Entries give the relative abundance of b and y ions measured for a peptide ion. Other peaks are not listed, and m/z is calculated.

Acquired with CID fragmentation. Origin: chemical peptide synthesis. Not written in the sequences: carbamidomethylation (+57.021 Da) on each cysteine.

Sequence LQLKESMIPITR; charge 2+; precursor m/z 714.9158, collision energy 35
242.150 27 b2
276.167 4 y2
355.234 13 b3
389.251 2 y3
409.234 1 y7 2+
483.329 4 b4
486.303 88 y4
537.802 19 y9 2+
577.336 2 b10 2+
594.344 52 y10 2+
599.388 24 y5
612.372 19 b5
658.374 7 y11 2+
699.404 8 b6
730.428 18 y6
817.460 68 y7
830.444 11 b7
943.528 34 b8
946.503 100 y8
1040.581 2 b9
1074.598 35 y9
1153.665 3 b10
1187.682 26 y10
1254.713 4 b11

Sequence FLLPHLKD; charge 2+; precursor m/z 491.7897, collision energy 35
256.645 4 y4 2+
261.160 70 b2
262.140 17 y2
305.171 2 y5 2+
361.713 11 y6 2+
374.244 17 b3
375.224 8 y3
418.255 4 y7 2+
425.271 19 b7 2+
471.297 2 b4
512.283 7 y4
608.355 6 b5
609.336 100 y5
721.440 11 b6
722.420 73 y6
835.504 3 y7

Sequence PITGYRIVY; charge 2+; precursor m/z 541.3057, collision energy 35
182.081 4 y1
211.144 15 b2
281.150 3 y2
312.192 6 b3
344.692 3 b6 2+
357.203 2 y5 2+
369.213 2 b4
385.713 2 y6 2+
394.234 7 y3
401.235 16 b7 2+
436.237 1 y7 2+
450.769 64 b8 2+
492.779 5 y8 2+
532.277 25 b5
550.335 3 y4
688.378 6 b6
713.398 7 y5
770.420 19 y6
801.462 10 b7
871.467 100 y7
900.530 12 b8
984.551 4 y8

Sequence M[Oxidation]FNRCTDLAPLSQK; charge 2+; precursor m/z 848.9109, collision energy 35
362.203 16 y3
572.340 86 y5
611.771 5 b10 2+
643.377 19 y6
644.838 8 y11 2+
756.461 54 y7
826.333 5 b6
871.488 3 y8
941.360 57 b7
1054.444 22 b8
1125.482 100 b9
1335.618 11 b11
1422.650 8 b12
1550.709 3 b13

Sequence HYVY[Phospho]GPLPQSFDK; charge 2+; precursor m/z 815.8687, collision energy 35
262.140 3 y2
301.130 30 b2
399.155 2 b6 2+
400.198 11 b3
409.208 4 y3
466.248 1 y8 2+
494.759 1 y9 2+
496.240 15 y4
504.223 1 b8 2+
611.768 1 b10 2+
616.273 4 y10 2+
624.299 3 y5
643.228 18 b4
665.808 2 y11 2+
685.302 6 b11 2+
700.249 21 b5
721.352 100 y6
742.816 4 b12 2+
747.339 23 y12 2+
797.302 49 b6
834.436 2 y7
910.386 95 b7
931.488 16 y8
988.510 34 y9
1007.439 2 b8
1135.497 15 b9
1222.529 2 b10
1231.539 54 y10
1330.608 73 y11
1369.598 4 b11
1484.625 15 b12
1493.671 11 y12

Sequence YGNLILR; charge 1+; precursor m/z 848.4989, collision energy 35
288.203 11 y2
335.135 83 b3
401.287 14 y3
448.219 100 b4
514.371 28 y4
561.303 45 b5
628.414 17 y5
674.387 27 b6
685.436 9 y6

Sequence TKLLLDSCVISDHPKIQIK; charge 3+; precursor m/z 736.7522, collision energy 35
230.150 4 b2
251.173 1 y4 2+
343.234 5 b3
388.255 2 y3
432.277 6 y7 2+
456.318 8 b4
466.250 2 b8 2+
501.340 3 y4
533.306 3 y9 2+
569.402 8 b5
572.326 3 b10 2+
589.848 16 y10 2+
629.434 8 y5
639.382 3 y11 2+
673.355 2 b12 2+
684.429 8 b6
719.398 19 y12 2+
726.487 10 y6
762.914 10 y13 2+
771.461 1 b7
790.411 2 b14 2+
820.427 31 y14 2+
854.459 1 b15 2+
863.546 8 y7
876.969 48 y15 2+
911.001 2 b16 2+
931.492 2 b8
933.511 62 y16 2+
975.030 6 b17 2+
978.573 6 y8
990.053 100 y17 2+
1030.560 4 b9
1031.572 11 b18 2+
1054.101 2 y18 2+
1065.605 3 y9
1143.644 2 b10
1178.689 4 y10
1277.758 2 y11
1345.703 4 b12

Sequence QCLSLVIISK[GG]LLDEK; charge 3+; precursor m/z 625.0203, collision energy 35
276.155 68 y2
289.096 4 b2
391.182 81 y3
402.181 3 b3
430.248 7 y6 2+
473.764 41 y7 2+
489.213 13 b4
504.266 43 y4
530.306 44 y8 2+
586.848 73 y9 2+
602.297 30 b5
617.350 26 y5
628.855 1 b10 2+
636.382 33 y10 2+
685.397 12 b11 2+
692.924 47 y11 2+
701.365 18 b6
736.440 100 y12 2+
741.939 5 b12 2+
792.982 72 y13 2+
799.453 52 b13 2+
814.449 31 b7
859.488 15 y6
863.974 11 b14 2+
872.997 8 y14 2+
927.533 13 b8
946.520 31 y7
1014.565 2 b9
1059.604 13 y8
1172.688 2 y9
1256.703 1 b10
1271.757 1 y10

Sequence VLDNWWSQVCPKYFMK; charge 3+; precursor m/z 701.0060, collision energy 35
213.160 2 b2
328.187 1 b3
407.220 1 y6 2+
442.230 1 b4
487.235 5 y7 2+
536.770 2 y8 2+
588.285 2 y4
600.799 3 y9 2+
628.309 4 b5
644.315 17 y10 2+
737.354 40 y11 2+
813.433 2 y6
814.388 2 b6
830.394 13 y12 2+
887.416 15 y13 2+
944.929 100 y14 2+
973.463 2 y7
1001.471 9 y15 2+
1128.547 1 b9

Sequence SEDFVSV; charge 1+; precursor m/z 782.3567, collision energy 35
332.109 10 b3
451.255 8 y4
479.177 16 b4
566.282 4 y5
578.246 100 b5
665.278 37 b6